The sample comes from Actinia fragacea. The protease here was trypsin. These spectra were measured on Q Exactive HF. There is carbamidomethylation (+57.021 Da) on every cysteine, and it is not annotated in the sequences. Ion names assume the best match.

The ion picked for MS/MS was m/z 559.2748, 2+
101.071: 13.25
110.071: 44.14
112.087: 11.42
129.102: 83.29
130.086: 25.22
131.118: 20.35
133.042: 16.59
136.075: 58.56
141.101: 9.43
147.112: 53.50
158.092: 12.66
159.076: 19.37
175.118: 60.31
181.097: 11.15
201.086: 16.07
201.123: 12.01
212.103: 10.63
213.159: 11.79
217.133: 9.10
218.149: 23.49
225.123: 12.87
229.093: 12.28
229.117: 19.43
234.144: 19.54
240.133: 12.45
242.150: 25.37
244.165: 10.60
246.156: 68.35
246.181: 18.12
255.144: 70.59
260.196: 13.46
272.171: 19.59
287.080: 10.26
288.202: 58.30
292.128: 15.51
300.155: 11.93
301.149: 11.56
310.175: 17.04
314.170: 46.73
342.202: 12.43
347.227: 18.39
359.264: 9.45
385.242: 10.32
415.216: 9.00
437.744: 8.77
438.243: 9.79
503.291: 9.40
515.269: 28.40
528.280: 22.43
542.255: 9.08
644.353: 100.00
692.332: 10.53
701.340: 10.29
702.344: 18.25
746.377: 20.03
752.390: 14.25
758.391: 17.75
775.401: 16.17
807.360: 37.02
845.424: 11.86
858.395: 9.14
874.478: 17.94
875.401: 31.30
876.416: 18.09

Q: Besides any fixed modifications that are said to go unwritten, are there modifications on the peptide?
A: No.

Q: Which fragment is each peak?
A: Imm-Q (101.071), Imm-R-NH3 (112.087), y1-NH3 (158.092), b2 (159.076), y1 (175.118), y2 (288.202), y5-NH3²⁺ (314.170), y5 (644.353), y6 (758.391), y7 (845.424)

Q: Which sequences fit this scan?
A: TGNSNPQMIR
Conf.: secure

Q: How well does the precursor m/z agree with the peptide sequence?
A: Theory gives m/z 559.2746; the error is then +0.4 ppm.

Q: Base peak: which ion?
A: Peak at m/z 644.353, assigned y5: the last 5 residues (PQMIR), charge 1+.